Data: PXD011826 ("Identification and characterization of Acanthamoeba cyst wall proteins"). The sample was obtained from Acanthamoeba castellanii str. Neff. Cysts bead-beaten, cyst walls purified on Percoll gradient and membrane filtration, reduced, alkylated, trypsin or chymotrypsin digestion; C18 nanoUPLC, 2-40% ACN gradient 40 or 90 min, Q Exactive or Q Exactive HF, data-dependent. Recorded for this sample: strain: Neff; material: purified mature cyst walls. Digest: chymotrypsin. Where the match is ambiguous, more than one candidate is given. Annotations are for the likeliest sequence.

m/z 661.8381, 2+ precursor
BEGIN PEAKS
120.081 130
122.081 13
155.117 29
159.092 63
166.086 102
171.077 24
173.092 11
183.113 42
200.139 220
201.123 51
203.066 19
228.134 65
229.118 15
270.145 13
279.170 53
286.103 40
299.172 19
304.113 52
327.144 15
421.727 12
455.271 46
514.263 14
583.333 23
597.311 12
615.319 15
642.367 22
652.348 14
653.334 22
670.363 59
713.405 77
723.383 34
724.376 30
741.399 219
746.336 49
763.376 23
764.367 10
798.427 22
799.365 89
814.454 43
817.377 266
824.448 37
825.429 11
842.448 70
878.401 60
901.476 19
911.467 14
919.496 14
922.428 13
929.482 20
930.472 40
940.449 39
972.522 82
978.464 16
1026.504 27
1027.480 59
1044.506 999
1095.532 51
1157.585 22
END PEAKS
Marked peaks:
mz,ion
166.086,y1 +F
279.170,y2 +L
1095.532,y10
228.134,b2 +NL
299.172,b3 +A
455.271,b4 +R
583.333,b5 +Q
670.363,b6 +S
741.399,b7 +A
842.448,b8 +T
421.727,b8²⁺
929.482,b9 +S
1044.506,b10 +N(+0.98)
1157.585,b11 +L
652.348,b6-H2O
723.383,b7-H2O
724.376,b7-NH3
825.429,b8-NH3
911.467,b9-H2O
1026.504,b10-H2O
1027.480,b10-NH3
200.139,a2
642.367,a6
713.405,a7
814.454,a8
173.092,AT internal
201.123,N(+0.98)L-CO internal
203.066,SN(+0.98) internal
229.118,N(+0.98)L internal
286.103,TSN(+0.98)-H2O internal
304.113,TSN(+0.98) internal
120.081,immonium F
Plausible peptides:
1) NLARQSATSN(+0.98)LF, 0.99
Formula: C56H91N17O20 | Monoisotopic mass: 1321.6626 Da | Neutral mass: 1321.662 Da